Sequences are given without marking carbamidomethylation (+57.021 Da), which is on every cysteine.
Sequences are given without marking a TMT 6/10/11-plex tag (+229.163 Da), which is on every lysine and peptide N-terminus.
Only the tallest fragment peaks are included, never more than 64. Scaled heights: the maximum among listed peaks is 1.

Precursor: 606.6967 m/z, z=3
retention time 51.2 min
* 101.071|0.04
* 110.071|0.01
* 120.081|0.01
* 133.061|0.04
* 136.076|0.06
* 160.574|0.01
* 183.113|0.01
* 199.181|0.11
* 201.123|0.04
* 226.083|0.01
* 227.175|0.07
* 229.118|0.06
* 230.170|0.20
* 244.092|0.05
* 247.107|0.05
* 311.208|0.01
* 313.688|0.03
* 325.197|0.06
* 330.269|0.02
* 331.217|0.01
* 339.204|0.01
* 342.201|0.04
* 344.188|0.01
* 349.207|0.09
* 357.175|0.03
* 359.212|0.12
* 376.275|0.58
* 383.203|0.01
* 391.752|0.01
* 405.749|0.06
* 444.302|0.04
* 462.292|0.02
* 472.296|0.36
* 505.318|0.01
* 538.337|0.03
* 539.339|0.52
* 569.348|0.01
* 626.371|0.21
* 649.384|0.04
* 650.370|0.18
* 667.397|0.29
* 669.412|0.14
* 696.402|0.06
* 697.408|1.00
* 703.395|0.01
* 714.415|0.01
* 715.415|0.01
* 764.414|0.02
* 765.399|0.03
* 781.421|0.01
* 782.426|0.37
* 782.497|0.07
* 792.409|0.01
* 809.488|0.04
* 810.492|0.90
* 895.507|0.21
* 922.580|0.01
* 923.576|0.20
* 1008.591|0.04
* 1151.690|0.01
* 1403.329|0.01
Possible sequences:
- EIPGAIILDQYK, probability 99%
Calculated monoisotopic mass: 1817.0704 Da
Source protein: Cystathionine beta-synthase (A0AAU7YU58)
Neutral mass: 1817.068 Da
Stretches of unproven order: none
Assigned peaks: 101.071: immonium Q, 136.076: immonium Y, 199.181: int. II-CO, 201.123: int. LD-CO, 227.175: int. II, 229.118: int. LD, 230.170: tag ion, 244.092: int. DQ, 331.217: a1, 339.204: int. IPGA, 342.201: int. ILD, 357.175: int. LDQ, 359.212: b1, 376.275: y1, 383.203: y4-NH3 2+, 444.302: a2, 472.296: b2, 539.339: y2, 569.348: b3, 626.371: b4, 649.384: y3-H2O, 650.370: y3-NH3, 667.397: y3, 669.412: a5, 697.408: b5, 764.414: y4-H2O, 765.399: y4-NH3, 782.426: y4, 782.497: a6, 810.492: b6, 895.507: y5, 923.576: b7, 1008.591: y6, 1151.690: b9

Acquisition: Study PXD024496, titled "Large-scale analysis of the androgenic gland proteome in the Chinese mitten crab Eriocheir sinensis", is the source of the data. Sample origin: Eriocheir sinensis. The sample: material: androgenic gland. Enzymatic digestion was performed using trypsin. The fragmentation method was HCD, and the measurements were made on Q Exactive HF.